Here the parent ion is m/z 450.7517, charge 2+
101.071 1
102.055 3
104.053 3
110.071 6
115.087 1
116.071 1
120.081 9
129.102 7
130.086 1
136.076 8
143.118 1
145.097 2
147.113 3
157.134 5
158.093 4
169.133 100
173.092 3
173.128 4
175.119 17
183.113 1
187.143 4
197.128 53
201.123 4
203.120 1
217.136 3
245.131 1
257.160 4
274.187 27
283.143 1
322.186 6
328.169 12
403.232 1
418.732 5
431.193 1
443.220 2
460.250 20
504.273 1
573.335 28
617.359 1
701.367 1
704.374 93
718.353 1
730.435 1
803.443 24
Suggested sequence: PVMIGEVR, very high, 99%
PTMs: none
Chemical formula: C39H69N11O11S
Monoisotopic mass: 899.4899 Da
Precursor error: -1.1 ppm
Intensity explained: 83%
Bond coverage: 7 of 7
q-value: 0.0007
Neutral mass: 899.489 Da
Order taken from the database: none
Ion assignments: 102.06 -> imm E, 104.05 -> imm M, 158.09 -> y1-NH3, 169.13 -> a2, 175.12 -> y1, 197.13 -> b2, 217.14 -> internal MI-CO, 245.13 -> internal MI, 257.16 -> y2-NH3, 274.19 -> y2, 328.17 -> b3, 403.23 -> y3, 431.19 -> internal MIGE, 443.22 -> y4-NH3, 460.25 -> y4, 573.34 -> y5, 704.37 -> y6, 803.44 -> y7

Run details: The proteins underwent trypsin digestion. Acquisition details: instrument Q Exactive HF, fragmentation HCD.